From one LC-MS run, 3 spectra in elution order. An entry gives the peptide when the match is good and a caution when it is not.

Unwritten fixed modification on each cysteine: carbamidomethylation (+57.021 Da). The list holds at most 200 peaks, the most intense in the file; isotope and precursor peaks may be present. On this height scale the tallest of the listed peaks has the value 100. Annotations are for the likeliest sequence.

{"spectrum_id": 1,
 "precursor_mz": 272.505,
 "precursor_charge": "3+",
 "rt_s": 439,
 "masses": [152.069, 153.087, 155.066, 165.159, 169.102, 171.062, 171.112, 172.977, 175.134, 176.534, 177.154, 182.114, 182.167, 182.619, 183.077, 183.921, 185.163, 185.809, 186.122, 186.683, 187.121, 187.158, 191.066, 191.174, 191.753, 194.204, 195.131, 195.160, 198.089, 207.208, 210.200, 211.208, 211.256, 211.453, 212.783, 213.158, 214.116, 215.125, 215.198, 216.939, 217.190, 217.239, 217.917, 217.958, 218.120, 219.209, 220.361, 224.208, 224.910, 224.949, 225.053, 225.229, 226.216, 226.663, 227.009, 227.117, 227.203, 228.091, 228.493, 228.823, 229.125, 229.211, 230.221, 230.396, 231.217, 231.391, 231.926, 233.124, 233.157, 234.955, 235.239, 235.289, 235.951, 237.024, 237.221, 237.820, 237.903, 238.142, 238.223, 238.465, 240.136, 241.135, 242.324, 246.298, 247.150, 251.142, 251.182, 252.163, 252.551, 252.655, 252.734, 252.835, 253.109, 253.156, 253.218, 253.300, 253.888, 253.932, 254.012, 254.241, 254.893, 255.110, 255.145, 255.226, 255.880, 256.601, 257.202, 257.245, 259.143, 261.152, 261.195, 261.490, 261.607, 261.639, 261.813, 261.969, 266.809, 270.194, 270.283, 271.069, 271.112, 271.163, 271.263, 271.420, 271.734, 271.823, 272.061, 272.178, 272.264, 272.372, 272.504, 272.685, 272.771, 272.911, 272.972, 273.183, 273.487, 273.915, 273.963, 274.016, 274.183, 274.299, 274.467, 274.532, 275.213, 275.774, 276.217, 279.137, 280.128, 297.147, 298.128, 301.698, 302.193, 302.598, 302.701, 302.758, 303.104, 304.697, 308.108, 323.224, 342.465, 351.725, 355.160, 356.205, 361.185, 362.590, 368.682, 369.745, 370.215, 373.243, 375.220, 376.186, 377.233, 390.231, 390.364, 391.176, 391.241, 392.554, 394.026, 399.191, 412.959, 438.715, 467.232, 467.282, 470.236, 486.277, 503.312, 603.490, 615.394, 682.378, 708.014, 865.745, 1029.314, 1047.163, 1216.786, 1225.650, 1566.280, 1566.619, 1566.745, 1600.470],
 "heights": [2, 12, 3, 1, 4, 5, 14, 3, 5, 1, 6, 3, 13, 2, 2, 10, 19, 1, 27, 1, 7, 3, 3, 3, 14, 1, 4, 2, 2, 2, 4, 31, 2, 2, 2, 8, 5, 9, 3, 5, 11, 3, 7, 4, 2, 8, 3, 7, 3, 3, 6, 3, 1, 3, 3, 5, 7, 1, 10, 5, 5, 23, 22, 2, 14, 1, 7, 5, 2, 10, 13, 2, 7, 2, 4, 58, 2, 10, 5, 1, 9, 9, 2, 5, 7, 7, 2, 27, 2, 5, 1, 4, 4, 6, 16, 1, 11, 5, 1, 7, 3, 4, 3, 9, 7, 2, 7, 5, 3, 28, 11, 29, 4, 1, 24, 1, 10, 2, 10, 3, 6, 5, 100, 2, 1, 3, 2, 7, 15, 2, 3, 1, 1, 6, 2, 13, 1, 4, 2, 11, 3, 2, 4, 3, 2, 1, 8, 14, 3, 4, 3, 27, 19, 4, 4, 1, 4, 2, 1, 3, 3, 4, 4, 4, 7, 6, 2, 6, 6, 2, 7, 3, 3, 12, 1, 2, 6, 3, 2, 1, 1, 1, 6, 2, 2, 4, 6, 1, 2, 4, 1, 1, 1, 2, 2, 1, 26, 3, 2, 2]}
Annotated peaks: 186.12 -> a2, 214.12 -> b2, 252.16 -> y4++, 272.50 -> prec+++, 301.70 -> y5++, 390.23 -> y3, 503.31 -> y4
Possible identities:
- NVVIDKK: 65%
- anything else: 35%
Measured neutral mass: 814.493 Da

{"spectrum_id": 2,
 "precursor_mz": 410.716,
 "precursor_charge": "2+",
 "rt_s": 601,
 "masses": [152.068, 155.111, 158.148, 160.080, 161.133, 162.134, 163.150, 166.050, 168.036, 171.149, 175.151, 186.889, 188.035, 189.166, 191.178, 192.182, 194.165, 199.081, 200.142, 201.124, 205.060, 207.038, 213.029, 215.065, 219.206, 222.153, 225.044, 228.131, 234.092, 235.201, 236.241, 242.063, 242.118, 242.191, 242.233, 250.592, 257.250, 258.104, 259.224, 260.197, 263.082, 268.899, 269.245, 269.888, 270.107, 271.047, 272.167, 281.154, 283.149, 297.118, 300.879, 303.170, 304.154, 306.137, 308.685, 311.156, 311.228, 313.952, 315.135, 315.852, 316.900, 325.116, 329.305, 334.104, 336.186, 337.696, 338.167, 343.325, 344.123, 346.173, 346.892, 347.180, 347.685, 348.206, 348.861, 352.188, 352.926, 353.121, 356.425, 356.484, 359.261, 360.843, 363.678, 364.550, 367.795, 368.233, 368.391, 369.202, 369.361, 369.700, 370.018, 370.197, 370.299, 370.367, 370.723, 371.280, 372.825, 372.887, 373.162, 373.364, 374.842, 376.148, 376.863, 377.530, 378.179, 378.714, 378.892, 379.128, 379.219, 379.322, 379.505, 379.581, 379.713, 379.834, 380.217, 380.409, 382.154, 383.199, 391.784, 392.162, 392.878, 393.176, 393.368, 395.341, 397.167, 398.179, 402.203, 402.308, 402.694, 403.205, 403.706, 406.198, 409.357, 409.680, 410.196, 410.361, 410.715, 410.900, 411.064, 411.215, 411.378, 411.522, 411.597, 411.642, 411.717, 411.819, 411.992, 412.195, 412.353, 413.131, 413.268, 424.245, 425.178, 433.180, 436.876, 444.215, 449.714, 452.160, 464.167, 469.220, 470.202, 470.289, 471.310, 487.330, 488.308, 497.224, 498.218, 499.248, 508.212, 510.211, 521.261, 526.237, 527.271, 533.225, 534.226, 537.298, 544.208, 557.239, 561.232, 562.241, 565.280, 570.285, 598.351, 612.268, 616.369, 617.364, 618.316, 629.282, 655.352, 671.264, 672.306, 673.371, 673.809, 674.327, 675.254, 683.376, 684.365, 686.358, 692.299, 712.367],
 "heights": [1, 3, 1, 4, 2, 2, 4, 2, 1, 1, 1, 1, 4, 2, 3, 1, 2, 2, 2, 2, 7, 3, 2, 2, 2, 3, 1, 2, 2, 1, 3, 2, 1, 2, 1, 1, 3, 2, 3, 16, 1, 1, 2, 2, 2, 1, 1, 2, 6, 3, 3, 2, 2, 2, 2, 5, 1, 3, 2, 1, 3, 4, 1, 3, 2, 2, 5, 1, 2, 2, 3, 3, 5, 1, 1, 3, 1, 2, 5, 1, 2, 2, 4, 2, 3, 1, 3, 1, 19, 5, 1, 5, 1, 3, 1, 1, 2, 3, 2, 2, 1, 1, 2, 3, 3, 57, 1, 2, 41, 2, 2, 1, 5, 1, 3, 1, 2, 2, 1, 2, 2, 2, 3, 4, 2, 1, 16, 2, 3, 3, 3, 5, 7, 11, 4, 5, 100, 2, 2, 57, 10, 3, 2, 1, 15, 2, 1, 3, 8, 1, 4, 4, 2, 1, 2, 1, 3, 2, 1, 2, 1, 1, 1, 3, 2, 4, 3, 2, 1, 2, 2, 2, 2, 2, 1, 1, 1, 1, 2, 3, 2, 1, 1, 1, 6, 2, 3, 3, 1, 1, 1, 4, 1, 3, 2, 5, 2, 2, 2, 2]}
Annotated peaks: 205.06 -> b2, 260.20 -> y2, 270.11 -> b3-CH4SO, 308.69 -> y5++, 334.10 -> b3, 359.26 -> y3, 378.71 -> prec-CH4SO++, 379.22 -> prec-CH4SO++ 13C, 402.20 -> prec-NH3++, 410.72 -> prec++, 411.22 -> prec++ 13C, 470.29 -> y4-NH3, 487.33 -> y4, 544.21 -> b5-NH3, 561.23 -> b5, 598.35 -> y5-H2O, 616.37 -> y5, 674.33 -> b6
Possible identities:
- M(ox)GEQVLK: 85%
- anything else: 15%
Cleavages seen: 5 of 6 | Measured neutral mass: 819.417 Da

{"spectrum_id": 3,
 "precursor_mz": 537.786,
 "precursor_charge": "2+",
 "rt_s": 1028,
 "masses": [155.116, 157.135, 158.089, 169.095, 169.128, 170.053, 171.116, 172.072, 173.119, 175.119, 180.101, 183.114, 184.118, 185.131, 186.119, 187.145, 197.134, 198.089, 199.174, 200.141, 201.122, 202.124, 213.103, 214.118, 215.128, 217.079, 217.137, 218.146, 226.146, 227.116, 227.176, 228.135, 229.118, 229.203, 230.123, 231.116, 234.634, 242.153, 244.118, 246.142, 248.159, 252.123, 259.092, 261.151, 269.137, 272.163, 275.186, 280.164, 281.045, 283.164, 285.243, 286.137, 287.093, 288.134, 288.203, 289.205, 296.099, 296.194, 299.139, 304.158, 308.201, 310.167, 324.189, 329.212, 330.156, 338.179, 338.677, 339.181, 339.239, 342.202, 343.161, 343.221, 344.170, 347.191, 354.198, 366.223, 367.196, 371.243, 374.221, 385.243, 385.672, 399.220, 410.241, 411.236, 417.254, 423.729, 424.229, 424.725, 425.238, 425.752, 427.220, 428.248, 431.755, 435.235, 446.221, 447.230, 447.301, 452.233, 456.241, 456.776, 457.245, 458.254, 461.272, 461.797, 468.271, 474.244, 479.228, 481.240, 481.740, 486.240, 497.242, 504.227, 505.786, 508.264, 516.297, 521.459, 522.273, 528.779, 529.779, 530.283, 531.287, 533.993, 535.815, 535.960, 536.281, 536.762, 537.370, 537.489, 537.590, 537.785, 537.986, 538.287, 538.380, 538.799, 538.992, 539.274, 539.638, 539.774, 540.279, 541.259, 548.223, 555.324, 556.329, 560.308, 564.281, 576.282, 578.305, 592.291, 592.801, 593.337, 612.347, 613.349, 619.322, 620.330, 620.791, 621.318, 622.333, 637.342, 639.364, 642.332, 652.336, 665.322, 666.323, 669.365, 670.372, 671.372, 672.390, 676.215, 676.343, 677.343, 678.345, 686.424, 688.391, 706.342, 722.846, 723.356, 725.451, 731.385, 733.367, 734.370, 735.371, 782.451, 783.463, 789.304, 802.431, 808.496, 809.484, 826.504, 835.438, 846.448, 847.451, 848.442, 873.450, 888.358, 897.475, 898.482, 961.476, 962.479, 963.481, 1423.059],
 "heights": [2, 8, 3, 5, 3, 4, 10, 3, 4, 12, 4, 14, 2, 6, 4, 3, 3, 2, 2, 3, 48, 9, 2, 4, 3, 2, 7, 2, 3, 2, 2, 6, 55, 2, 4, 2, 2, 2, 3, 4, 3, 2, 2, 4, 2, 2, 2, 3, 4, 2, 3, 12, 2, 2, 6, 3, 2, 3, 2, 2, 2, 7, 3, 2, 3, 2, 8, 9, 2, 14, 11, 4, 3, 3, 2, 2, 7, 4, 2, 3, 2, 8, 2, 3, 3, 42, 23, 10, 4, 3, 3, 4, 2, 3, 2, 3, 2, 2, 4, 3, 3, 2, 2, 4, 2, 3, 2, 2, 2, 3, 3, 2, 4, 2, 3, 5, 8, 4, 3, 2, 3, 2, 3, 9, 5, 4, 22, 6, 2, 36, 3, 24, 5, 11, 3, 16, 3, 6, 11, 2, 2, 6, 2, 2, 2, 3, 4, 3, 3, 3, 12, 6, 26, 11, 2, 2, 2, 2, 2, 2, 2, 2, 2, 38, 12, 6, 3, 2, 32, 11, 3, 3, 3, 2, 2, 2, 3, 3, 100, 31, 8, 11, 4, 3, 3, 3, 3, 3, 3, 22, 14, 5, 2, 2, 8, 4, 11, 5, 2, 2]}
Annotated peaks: 175.12 -> y1, 201.12 -> a2, 202.12 -> a2 13C, 228.14 -> internal IGG, 229.12 -> b2, 230.12 -> b2 13C, 286.14 -> internal DIG, 288.20 -> y2, 310.17 -> y5++, 324.19 -> b3-H2O, 338.68 -> y6++, 342.20 -> b3, 343.16 -> internal DIGG, 371.24 -> y3-CH4SO, 399.22 -> b4, 423.73 -> y8++, 424.23 -> y8++ 13C, 428.25 -> a5, 435.24 -> y3, 456.24 -> b5, 457.25 -> b5 13C, 481.24 -> y9++, 481.74 -> y9++ 13C, 505.79 -> prec-CH4SO++, 522.27 -> y4, 528.78 -> prec-H2O++, 537.79 -> prec++, 538.29 -> prec++ 13C, 555.32 -> y5-CH4SO, 556.33 -> y5-CH4SO 13C, 612.35 -> y6-CH4SO, 613.35 -> y6-CH4SO 13C, 619.32 -> y5, 620.33 -> y5 13C, 669.37 -> y7-CH4SO, 670.37 -> y7-CH4SO 13C, 671.37 -> y7-CH4SO 13C2, 676.34 -> y6, 677.34 -> y6 13C, 678.35 -> y6 13C2, 733.37 -> y7, 734.37 -> y7 13C, 735.37 -> y7 13C2, 782.45 -> y8-CH4SO, 846.45 -> y8, 847.45 -> y8 13C, 897.48 -> y9-CH4SO, 898.48 -> y9-CH4SO 13C, 961.48 -> y9, 962.48 -> y9 13C, 963.48 -> y9 13C2
Possible identities:
- IDIGGPSM(ox)LR: 99%
Cleavages seen: 9 of 9 | Measured neutral mass: 1073.557 Da

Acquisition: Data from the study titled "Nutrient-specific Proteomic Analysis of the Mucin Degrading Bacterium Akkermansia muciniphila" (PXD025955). Sample from Akkermansia muciniphila ATCC BAA-835. Sample details: strain: ATCC BAA-835; material: whole cells. The protease used was trypsin.